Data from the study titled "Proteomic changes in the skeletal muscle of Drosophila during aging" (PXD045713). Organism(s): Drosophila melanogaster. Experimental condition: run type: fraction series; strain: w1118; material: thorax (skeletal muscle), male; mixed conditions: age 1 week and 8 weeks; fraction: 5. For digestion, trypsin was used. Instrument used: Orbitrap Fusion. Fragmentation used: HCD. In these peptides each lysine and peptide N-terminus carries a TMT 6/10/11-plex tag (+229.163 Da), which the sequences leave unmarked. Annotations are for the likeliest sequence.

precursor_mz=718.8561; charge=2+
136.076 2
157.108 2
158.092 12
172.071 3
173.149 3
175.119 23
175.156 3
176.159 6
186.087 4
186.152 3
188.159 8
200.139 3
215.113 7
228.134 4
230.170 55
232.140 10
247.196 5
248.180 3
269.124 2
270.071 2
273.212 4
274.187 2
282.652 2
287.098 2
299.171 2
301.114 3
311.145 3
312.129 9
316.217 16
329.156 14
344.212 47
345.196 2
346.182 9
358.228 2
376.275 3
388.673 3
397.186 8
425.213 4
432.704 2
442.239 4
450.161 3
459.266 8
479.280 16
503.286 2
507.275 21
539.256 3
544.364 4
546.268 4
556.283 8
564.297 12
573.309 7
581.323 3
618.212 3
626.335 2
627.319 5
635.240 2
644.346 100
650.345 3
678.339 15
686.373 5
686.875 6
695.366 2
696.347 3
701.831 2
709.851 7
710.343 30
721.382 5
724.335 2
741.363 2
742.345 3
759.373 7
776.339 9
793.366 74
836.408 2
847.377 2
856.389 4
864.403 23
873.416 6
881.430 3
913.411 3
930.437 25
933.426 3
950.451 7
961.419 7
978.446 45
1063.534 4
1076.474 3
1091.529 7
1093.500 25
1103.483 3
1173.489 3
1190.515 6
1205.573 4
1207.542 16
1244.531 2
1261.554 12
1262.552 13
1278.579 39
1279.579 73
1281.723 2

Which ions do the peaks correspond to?
ion	m/z
y1+	175.119
y2+	232.140
y3+	346.182
y4+	459.266
y5+	573.309
y6+	644.346
y7+	759.373
y8+	873.416
y9+	930.437
y10+	1093.500
b1+	344.212
b2+	507.275
b3+	564.297
b4+	678.339
b5+	793.366
b6+	864.403
b7+	978.446
b8+	1091.529
b9+	1205.573
y1-H2O+	157.108
y1-NH3+	158.092
y2-NH3+	215.113
y3-NH3+	329.156
y4-NH3+	442.239
y5-NH3+	556.283
y6-NH3+	627.319
y7-H2O+	741.363
y7-NH3+	742.345
y8-NH3+	856.389
y9-NH3+	913.411
y10-NH3+	1076.474
b5-NH3+	776.339
b6-NH3+	847.377
b7-NH3+	961.419
a1+	316.217
a2+	479.280
a4+	650.345
a6+	836.408
a7+	950.451
a8+	1063.534
parent-H2O++	709.851
parent-NH3++	710.343
GN internal	172.071
AN internal	186.087
NL-CO internal	200.139
NL internal	228.134
GND internal	287.098
ANL internal	299.171
NDA internal	301.114
YGND internal	450.161
imm Y	136.076
cleaved tag	230.170

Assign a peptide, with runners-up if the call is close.
1. NYGNDANLNGR [99%]

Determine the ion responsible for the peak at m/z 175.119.
Identity of m/z 175.119: y1+ - the last residue (R), charge 1+.

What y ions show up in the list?
y1, y2, y3, y4, y5, y6, y7, y8, y9 and y10.